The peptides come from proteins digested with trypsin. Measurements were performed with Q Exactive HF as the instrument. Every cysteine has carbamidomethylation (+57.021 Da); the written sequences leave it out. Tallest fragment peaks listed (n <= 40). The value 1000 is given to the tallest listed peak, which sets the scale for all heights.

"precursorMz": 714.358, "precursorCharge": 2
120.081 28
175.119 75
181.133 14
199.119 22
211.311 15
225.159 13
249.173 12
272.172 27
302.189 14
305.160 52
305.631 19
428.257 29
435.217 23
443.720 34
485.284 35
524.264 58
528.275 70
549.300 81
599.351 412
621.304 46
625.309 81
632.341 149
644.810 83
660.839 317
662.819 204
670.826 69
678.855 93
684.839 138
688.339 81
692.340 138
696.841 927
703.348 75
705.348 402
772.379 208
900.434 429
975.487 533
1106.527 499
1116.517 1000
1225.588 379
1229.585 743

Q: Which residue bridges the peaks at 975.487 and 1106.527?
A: For a gap of 131.040, the match is methionine (M), with residue mass 131.040.

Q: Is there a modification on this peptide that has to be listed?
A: Yes, specifically acetylation on the N-terminus.

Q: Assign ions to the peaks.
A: F immonium = 120.081, y1+ = 175.119, b1+ = 199.119, y2-NH3+ = 305.160, y3-H2O+ = 435.217, b7-H2O++ = 443.720, y4+ = 524.264, b4+ = 528.275, y5+ = 625.309, p-H2O++ = 705.348, y6+ = 772.379, y7+ = 900.434, b8+ = 975.487, b9+ = 1106.527, y9+ = 1116.517, y10+ = 1229.585

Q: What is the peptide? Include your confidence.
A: (+42.01)-RISEQFTAMFR (confidence 90%)

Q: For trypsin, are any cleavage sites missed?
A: Yes, 1: after R1.

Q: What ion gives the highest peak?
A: The peak at m/z 1116.517 belongs to y9+, i.e. the last 9 residues (SEQFTAMFR), charge 1+.